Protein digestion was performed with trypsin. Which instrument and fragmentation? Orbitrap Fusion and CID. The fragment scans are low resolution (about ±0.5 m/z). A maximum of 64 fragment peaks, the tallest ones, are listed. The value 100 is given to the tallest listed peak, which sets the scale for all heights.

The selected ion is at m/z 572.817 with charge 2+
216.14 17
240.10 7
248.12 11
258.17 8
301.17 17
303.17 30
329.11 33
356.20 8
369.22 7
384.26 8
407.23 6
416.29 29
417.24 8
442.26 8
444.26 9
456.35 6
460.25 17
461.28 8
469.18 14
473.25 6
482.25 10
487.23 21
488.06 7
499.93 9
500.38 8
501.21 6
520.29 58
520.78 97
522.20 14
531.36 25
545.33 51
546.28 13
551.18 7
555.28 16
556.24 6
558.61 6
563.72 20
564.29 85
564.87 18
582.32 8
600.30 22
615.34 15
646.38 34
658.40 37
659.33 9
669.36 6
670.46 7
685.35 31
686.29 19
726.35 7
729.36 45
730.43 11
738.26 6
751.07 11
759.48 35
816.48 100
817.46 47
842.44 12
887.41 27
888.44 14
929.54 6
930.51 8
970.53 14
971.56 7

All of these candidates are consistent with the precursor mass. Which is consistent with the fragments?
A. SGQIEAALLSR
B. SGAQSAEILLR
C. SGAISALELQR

Select C (SGAISALELQR). Ion matches (b and y): 4 for A, 4 for B and 14 for C.

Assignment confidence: 0.99
Peak assignments: 216.14 b(3) | 301.17 a(4) | 303.17 y(2) | 329.11 b(4) | 416.29 y(3) | 417.24 y(3) isotope | 456.35 y(8)-H2O^2+ | 469.18 b(6)-H2O | 487.23 b(6) | 488.06 b(6) isotope | 545.33 y(4) | 546.28 y(4) isotope | 564.29 prec-H2O^2+ | 582.32 b(7)-H2O | 600.30 b(7) | 658.40 y(5) | 659.33 y(5) isotope | 729.36 y(6) or b(8) | 816.48 y(7) | 817.46 y(7) isotope | 842.44 b(9) | 929.54 y(8) | 970.53 b(10) | 971.56 b(10) isotope